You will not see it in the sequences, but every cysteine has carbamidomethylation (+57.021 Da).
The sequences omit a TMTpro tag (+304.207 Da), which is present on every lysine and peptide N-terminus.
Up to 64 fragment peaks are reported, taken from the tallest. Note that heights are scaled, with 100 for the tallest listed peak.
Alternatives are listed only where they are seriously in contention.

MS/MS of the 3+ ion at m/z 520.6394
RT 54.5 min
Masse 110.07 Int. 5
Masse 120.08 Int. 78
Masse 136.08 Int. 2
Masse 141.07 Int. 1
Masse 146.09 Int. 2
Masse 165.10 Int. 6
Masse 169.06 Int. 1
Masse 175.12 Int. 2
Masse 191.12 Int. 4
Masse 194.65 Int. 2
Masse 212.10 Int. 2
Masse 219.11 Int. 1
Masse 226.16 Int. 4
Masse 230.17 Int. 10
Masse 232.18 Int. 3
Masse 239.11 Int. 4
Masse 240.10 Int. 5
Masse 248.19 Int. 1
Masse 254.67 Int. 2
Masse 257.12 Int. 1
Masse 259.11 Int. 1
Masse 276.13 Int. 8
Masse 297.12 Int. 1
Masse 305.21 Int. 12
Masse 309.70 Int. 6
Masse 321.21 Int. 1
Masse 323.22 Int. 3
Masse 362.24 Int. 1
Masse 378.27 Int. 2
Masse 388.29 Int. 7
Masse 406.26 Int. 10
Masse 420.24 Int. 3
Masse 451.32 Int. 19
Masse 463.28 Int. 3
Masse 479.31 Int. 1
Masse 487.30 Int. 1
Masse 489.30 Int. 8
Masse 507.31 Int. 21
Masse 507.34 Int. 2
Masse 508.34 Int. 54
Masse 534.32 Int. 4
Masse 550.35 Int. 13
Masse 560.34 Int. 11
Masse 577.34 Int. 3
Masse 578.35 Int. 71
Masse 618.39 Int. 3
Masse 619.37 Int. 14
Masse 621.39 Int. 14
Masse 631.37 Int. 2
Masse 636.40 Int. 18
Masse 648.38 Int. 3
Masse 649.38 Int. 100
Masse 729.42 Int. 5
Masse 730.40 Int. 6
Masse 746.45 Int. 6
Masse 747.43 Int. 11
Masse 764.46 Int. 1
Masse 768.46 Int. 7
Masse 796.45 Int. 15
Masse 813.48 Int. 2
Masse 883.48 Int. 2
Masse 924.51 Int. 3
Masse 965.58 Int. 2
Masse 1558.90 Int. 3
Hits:
1. TTAAFQQGK, 99%
Molecular formula: C57[13C]14H116N14[15N]4O20
Theoretical neutral mass: 1558.8964 Da
Share of listed intensity explained: 83%
Backbone bonds with an ion: 8 of 8
Species: Mus musculus
Measured neutral mass: 1558.896 Da
Order taken from the database: none
Peak labels:
120.08: immonium F
191.12: int. AF-CO
219.11: int. AF
226.16: y1++
254.67: y2++
257.12: int. QQ
276.13: int. FQ
305.21: intact tag
378.27: a1+
406.26: b1+
451.32: y1+
479.31: a2+
489.30: b2-H2O+
507.31: b2+
508.34: y2+
550.35: a3+
560.34: b3-H2O+
578.35: b3+
618.39: y3-H2O+
619.37: y3-NH3+
621.39: a4+
631.37: b4-H2O+
636.40: y3+
649.38: b4+
746.45: y4-H2O+
747.43: y4-NH3+
764.46: y4+
768.46: a5+
796.45: b5+
924.51: b6+

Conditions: Sample: Mus musculus. Digestion protease: trypsin. Acquired on Orbitrap Fusion Lumos.